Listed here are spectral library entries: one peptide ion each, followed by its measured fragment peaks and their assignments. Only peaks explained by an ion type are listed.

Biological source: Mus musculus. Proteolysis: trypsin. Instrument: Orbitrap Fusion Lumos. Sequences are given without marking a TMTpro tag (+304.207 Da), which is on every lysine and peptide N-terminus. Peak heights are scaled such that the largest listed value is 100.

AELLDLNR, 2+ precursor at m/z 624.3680
peak 175.118 37 = y1
peak 272.135 12 = y2-NH3
peak 305.214 20 = intact tag
peak 348.257 8 = a1
peak 376.251 12 = b1
peak 402.245 100 = y3
peak 505.293 23 = b2
peak 618.379 25 = b3
peak 743.441 18 = y6
peak 846.489 51 = b5
Chance of being right: 98%